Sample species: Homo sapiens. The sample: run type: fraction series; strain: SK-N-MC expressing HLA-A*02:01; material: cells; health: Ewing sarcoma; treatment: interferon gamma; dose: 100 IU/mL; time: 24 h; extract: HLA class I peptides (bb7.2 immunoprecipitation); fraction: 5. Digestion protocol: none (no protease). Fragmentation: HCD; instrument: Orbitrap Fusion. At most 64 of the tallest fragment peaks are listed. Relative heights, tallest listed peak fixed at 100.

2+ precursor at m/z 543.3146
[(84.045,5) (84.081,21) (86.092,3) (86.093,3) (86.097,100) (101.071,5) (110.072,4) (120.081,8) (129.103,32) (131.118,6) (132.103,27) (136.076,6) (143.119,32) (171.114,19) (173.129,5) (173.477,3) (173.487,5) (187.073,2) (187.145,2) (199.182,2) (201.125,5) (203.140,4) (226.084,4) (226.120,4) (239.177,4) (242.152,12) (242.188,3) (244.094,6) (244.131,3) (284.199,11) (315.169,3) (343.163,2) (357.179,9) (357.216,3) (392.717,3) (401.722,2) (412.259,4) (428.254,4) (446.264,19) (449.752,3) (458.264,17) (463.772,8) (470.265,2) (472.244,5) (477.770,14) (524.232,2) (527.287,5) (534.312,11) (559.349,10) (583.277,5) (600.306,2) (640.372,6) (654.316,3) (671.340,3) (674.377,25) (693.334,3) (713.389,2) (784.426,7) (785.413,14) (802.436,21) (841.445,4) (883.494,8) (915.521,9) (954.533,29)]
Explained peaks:
  132.103 y1 +L
  203.140 y2 +A
  446.264 y4 +KD
  559.349 y5 +I
  674.377 y6 +D
  802.436 y7 +Q
  401.722 y7^2
  915.521 y8 +L
  458.264 y8^2
  171.114 b2 +GL
  284.199 b3 +L
  412.259 b4 +Q
  527.287 b5 +D
  640.372 b6 +I
  883.494 b8 +KD
  954.533 b9 +A
  477.770 b9^2
  428.254 y4-18
  784.426 y7-18
  785.413 y7-17
  392.717 y7-18^2
  449.752 y8-17^2
  143.119 a2
  534.312 p-18^2
  187.073 internal-DA
  242.152 internal-LQ
  242.188 internal-IK
  244.094 internal-QD
  244.131 internal-KD
  315.169 internal-KDA
  357.179 internal-LQD
  357.216 internal-DIK
  470.265 internal-LLQD
  472.244 internal-DIKD
  84.045 imm Q-17
  84.081 imm K-17
  86.097 imm L/I
  101.071 imm Q
First choice: GLLQDIKDAL 99%
Modified residues: none
Calculated mass: 1084.6128 Da
Bonds covered: 7 of 9
Organism: Homo sapiens
Neutral mass: 1084.615 Da
Order not fixed by the main ion series: G1-L2, K7-D8